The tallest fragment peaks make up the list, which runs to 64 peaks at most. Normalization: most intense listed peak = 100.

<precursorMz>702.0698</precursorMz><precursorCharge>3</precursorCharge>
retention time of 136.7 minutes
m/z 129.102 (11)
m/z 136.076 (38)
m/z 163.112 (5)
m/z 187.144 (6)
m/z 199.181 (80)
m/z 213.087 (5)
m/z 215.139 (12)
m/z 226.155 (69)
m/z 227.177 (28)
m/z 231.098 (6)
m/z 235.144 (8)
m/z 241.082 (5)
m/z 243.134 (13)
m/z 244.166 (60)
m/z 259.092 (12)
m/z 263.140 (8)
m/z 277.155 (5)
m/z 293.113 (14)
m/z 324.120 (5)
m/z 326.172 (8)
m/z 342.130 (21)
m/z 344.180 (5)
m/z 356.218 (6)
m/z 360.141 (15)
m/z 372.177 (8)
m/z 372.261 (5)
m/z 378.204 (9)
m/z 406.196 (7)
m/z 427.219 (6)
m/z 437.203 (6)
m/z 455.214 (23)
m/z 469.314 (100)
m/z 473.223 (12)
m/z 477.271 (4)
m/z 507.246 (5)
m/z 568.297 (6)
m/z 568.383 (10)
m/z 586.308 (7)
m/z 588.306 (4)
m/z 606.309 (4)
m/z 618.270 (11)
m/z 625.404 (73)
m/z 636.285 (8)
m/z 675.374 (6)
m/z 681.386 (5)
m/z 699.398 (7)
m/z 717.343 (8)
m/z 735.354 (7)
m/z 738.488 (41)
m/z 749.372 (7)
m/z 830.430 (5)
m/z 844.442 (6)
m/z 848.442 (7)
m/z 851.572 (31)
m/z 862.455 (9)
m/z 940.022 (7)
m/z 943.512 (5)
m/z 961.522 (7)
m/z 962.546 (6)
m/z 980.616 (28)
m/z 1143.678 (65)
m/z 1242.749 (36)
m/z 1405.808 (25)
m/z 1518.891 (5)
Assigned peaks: 469.314 is y4 | 199.181 is a2 | 625.404 is y6 | 226.155 is y2-H2O | 1143.678 is y10 | 244.166 is y2 | 738.488 is y7 | 136.076 is imm. Y | 1242.749 is y11 | 851.572 is y8 | 227.177 is b2 | 980.616 is y9 | 1405.808 is y12 | 342.130 is EET-H2O internal | 360.141 is EET internal | 293.113 is YE internal | 243.134 is LE internal | 215.139 is TL internal | 473.223 is LEET internal | 259.092 is EE internal | 129.102 is y1-H2O | 568.383 is y5 | 862.455 is b7 | 378.204 is TLY internal | 235.144 is YV-CO internal | 263.140 is YV internal | 326.172 is ETL-H2O internal | 372.177 is LEE internal | 961.522 is b8 | 586.308 is b5 | 699.398 is b6 | 406.196 is YEL internal | 568.297 is b5-H2O | 231.098 is ET internal | 356.218 is b3 | 187.144 is TL-CO internal | 844.442 is b7-H2O | 213.087 is ET-H2O internal | 943.512 is b8-H2O | 277.155 is LY internal | 241.082 is EE-H2O internal | 681.386 is b6-H2O | 344.180 is ETL internal | 507.246 is ETLY internal | 372.261 is y3 | 1518.891 is y13 | 477.271 is TLYV internal
Shortlist:
  ILEETLYVYELLGVPKPK	99%
Modifications: none; Mass error: +0.4 ppm; Bond coverage: 14 of 17; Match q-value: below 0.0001; Species: Homo sapiens

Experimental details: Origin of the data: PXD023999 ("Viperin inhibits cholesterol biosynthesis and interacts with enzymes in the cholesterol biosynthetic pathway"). The sample derives from Homo sapiens. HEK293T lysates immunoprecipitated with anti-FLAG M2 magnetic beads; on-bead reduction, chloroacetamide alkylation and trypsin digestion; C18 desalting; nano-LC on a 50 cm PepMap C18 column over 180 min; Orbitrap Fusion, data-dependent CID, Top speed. Sample conditions: strain: HEK293T; material: cells; genotype: 3x-FLAG-viperin overexpression; treatment: anti-FLAG pull-down; extract: anti-FLAG immunoprecipitation. The digesting enzyme was trypsin. Instrument used: Orbitrap Fusion. Fragmentation used: HCD.